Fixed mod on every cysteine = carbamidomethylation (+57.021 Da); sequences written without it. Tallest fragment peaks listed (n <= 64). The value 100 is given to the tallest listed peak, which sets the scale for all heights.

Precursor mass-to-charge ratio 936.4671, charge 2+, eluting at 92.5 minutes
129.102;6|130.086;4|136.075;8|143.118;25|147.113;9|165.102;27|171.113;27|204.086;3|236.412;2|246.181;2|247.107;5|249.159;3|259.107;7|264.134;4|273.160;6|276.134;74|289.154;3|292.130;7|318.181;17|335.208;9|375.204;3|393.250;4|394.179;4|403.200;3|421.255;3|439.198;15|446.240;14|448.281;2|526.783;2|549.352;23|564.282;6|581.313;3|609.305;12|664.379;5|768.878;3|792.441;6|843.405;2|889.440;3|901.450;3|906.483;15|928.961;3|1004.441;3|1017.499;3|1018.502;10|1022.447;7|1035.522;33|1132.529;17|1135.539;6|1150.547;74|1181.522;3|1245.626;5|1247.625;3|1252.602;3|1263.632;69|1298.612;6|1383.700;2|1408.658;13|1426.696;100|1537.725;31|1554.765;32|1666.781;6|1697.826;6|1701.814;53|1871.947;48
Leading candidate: AVFQYIDENQDRFVK (confidence 99%)
Formula: C85H126N22O26
Mass error: -0.9 ppm
Matched intensity: 78%
Cleavages seen: 13 of 14
Taxon: Rattus norvegicus
Precursor neutral mass: 1870.920 Da
Residues the ladder does not order: A1-V2
Fragment matches: 147.113 (y1), 246.181 (y2), 393.250 (y3), 549.352 (y4), 664.379 (y5), 792.441 (y6), 906.483 (y7), 1035.522 (y8), 1150.547 (y9), 1263.632 (y10), 1426.696 (y11), 1554.765 (y12), 1701.814 (y13), 171.113 (b2), 318.181 (b3), 446.240 (b4), 609.305 (b5), 129.102 (y1-H2O), 130.086 (y1-NH3), 1018.502 (y8-NH3), 1132.529 (y9-H2O), 1245.626 (y10-H2O), 1537.725 (y12-NH3), 768.878 (y12-H2O^2), 143.118 (a2), 581.313 (a5), 264.134 (internal QY-CO), 276.134 (internal FQ), 292.130 (internal QY), 375.204 (internal VFQ), 439.198 (internal FQY), 136.075 (imm Y)

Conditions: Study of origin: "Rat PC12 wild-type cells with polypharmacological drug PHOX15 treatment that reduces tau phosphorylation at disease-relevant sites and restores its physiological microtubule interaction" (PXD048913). The sample under study is from Rattus norvegicus. The peptides come from proteins digested with trypsin. For these measurements the instrument was Q Exactive.